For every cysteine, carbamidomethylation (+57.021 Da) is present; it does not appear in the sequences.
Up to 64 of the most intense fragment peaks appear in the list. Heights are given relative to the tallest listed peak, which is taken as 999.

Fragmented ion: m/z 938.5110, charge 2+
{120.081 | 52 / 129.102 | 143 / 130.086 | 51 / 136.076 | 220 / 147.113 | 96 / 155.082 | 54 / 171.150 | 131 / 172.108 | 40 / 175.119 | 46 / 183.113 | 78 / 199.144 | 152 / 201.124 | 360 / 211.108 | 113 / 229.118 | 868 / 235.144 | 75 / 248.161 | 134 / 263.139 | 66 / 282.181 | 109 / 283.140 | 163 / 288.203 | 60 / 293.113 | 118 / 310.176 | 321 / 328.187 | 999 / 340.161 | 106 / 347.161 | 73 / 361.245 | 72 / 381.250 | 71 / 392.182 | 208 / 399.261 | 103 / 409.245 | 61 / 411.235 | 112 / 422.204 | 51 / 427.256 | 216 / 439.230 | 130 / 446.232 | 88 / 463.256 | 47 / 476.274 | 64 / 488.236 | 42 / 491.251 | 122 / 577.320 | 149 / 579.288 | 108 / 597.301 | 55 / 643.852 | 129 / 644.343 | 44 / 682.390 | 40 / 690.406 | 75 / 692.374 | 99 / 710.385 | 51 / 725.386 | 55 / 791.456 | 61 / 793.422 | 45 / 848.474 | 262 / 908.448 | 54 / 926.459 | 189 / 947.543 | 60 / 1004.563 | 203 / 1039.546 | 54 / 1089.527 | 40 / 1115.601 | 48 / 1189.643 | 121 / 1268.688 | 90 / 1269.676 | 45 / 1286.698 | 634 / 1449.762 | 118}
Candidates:
  EVVVYPGQGVGTITDITK (confidence 99%)
Modified residues: none
Elemental formula: C84H138N20O28
Theoretical neutral mass: 1874.9989 Da
Protein match: Transcriptional regulator, putative (TDE_2290, Q73KC8)
Protein's organism: Treponema denticola
Neutral mass: 1875.007 Da
Stretches of unproven order: E1-V2, G7-Q8
Annotated peaks: y1-18 (129.102), y1-17 (130.086), immonium Y (136.076), y1 (147.113), internal-PG (155.082), internal-VV-28 (171.150), internal-VV (199.144), a2 (201.124), b2-18 (211.108), b2 (229.118), internal-VY-28 (235.144), y2 (248.161), internal-VY (263.139), internal-PGQ (283.140), b3-18 (310.176), b3 (328.187), internal-PGQG (340.161), y3 (361.245), a4 (399.261), b4-18 (409.245), b4 (427.256), internal-PGQGV (439.230), y4 (476.274), y5 (577.320), y13^2 (643.852), y6 (690.406), y14^2 (725.386), y7 (791.456), y8 (848.474), y9 (947.543), y10 (1004.563), y11-17 (1115.601), y12 (1189.643), y13-18 (1268.688), y13-17 (1269.676), y13 (1286.698), y14 (1449.762)

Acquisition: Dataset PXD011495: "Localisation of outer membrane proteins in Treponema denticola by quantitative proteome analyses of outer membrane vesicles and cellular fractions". Species sampled: Treponema denticola ATCC 35405. Sample details: strain: ATCC 35405. Enzymatic digestion was performed using trypsin. Fragmentation by HCD; spectra measured on Q Exactive.